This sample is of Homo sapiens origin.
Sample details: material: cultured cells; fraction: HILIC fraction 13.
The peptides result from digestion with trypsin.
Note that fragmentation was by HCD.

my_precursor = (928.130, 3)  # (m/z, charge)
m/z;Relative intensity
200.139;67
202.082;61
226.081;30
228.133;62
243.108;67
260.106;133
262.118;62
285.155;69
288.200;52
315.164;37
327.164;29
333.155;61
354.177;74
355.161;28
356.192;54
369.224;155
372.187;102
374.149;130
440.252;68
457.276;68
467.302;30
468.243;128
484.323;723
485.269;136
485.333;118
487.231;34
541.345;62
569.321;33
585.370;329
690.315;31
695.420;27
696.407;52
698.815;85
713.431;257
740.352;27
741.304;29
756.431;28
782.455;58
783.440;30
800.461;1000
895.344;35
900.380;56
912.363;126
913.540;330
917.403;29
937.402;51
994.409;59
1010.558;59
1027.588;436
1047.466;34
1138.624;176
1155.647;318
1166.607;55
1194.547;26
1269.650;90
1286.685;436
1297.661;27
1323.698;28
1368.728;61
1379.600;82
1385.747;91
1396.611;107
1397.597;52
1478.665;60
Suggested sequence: GLSNLGNTC(+57.02)FFNAVMQNLSQTPVLR as its M+1 isotope (prob. 0.65); else GLSNLGN(+0.98)TC(+57.02)FFNAVMQNLSQTPVLR (prob. 0.15); else GLSNLGNTC(+57.02)FFN(+0.98)AVMQNLSQTPVLR (prob. 0.05)
From protein: Ubiquitin carboxyl-terminal hydrolase 16 (USP16, Q9Y5T5) | Residues: 197-221 | Species: Homo sapiens
Assignments (first sequence): int NL-28 at 200.14 | int SN at 202.08 | int NL at 228.13 | int QN at 243.11 | int MQ at 260.11 | int FN at 262.12 | int NLG at 285.16 | y2 at 288.20 | int LSN at 315.16 | int QTP at 327.16 | int FNA at 333.16 | b4-18 at 354.18 | b4-17 at 355.16 | int QNL at 356.19 | b4 at 372.19 | int MQN at 374.15 | y8^2+ at 457.28 | y4-17 at 467.30 | b5-17 at 468.24 | y4 at 484.32 | b5 at 485.27 | int MQNL at 487.23 | y10-18^2+ at 569.32 | y5 at 585.37 | y6-18 at 695.42 | y6-17 at 696.41 | y6 at 713.43 | b8-17 at 740.35 | y7-18 at 782.46 | y7-17 at 783.44 | y7 at 800.46 | b9-17 at 900.38 | y8 at 913.54 | b9 at 917.40 | y9-17 at 1010.56 | y9 at 1027.59 | b10-17 at 1047.47 | y10-17 at 1138.62 | y10 at 1155.65 | y11-17 at 1269.65 | y11 at 1286.69 | y12-17 at 1368.73 | b13-17 at 1379.60 | y12 at 1385.75 | b13 at 1396.61 | b14-17 at 1478.67